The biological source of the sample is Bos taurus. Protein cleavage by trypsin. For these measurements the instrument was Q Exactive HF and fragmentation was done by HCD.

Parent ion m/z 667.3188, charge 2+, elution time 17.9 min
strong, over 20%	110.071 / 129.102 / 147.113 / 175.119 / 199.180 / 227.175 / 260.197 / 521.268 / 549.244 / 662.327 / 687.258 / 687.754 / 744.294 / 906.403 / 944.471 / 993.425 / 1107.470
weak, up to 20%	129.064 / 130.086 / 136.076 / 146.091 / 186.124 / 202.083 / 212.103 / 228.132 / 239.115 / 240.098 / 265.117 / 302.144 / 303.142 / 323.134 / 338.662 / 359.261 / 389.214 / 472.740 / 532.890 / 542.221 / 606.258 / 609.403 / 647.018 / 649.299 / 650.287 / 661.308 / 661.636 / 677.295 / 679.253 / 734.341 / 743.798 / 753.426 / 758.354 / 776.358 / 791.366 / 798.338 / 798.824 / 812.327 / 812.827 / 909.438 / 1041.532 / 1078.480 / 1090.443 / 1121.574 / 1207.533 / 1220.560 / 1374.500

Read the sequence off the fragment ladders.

Precursor (2+) at m/z 667.3188: neutral mass 1332.623 Da.

y ladder, starting at 19.018 for water plus a proton, read from the C-terminus:
y1 147.113: +128.095 = K
y? 389.214: +242.101 = a gap (could be N + Q, in either order)
y? 549.244: +160.030 = C(+57.02)
y? 662.327: +113.083 = L/I
y? 791.366: +129.039 = E
y? 906.403: +115.037 = a gap consistent with D
y? 993.425: +87.022 = S
y? 1107.470: +114.045 = N
y? 1220.560: +113.090 = L/I
How far from the last y ion to MH+? 113.07 = L/I

So far the sequence reads LLNS{115.037}ELC(cam){242.101}K, with masses in place of the unread parts. Mass does not tell L from I, so L stands for either.

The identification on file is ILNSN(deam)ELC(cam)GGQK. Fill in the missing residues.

The gap of 115.037 is N(deam), calculated 115.027.
The gap of 242.101 is GGQ, calculated 242.102.
Whole peptide: calculated 1332.634 Da, measured 1332.623.

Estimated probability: 0.99
Assigned peaks: 147.11 (y1) | 389.21 (y4) | 549.24 (y5) | 662.33 (y6) | 791.37 (y7) | 906.40 (y8) | 993.43 (y9) | 1107.47 (y10) | 1220.56 (y11) | 227.18 (b2) | 129.10 (y1-H2O) | 130.09 (y1-NH3) | 1090.44 (y10-NH3) | 199.18 (a2)